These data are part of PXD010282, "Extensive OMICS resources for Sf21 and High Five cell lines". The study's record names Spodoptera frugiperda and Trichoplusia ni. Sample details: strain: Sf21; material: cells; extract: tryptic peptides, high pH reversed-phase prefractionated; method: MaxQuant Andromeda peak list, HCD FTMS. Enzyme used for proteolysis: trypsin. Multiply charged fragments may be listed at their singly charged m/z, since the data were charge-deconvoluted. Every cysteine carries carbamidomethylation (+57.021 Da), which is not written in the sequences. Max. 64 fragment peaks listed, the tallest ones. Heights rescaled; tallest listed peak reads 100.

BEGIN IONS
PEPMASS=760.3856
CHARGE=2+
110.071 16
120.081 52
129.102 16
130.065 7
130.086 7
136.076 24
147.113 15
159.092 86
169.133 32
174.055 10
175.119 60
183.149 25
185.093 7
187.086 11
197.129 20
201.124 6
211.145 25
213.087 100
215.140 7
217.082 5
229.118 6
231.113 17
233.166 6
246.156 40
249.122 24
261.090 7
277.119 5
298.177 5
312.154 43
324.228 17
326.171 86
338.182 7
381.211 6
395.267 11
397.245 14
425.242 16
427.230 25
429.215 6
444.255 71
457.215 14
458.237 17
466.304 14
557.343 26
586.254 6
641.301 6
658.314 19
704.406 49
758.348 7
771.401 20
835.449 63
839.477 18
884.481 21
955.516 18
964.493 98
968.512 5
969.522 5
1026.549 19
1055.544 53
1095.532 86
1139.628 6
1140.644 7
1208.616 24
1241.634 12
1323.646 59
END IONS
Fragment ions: 175.119 = y1 +R | 444.255 = y4 +PAT | 557.343 = y5 +L | 704.406 = y6 +F | 835.449 = y7 +M | 964.493 = y8 +E | 1095.532 = y9 +M | 1208.616 = y10 +L | 1323.646 = y11 +D | 197.129 = b2 +VP | 312.154 = b3 +D | 425.242 = b4 +L | 427.230 = y4-NH3 | 169.133 = a2 | 397.245 = a4 | 183.149 = internal-LP-CO | 185.093 = internal-PD-CO | 201.124 = internal-DL-CO | 211.145 = internal-LP | 213.087 = internal-PD | 229.118 = internal-DL | 261.090 = internal-ME | 326.171 = internal-PDL | 457.215 = internal-PDLM | 586.254 = internal-PDLME | 120.081 = imm(F)
Best candidate: VPDLMEMFLPATR - 0.99
Modifications: none; Molecular formula: C68H110N16O19S2; Monoisotopic mass: 1518.7575 Da; Precursor mass error: -0.5 ppm; Share of listed intensity explained: 63%; Cleavages seen: 9 of 12; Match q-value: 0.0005; Order not fixed by the main ion series: V1-P2, P10-T12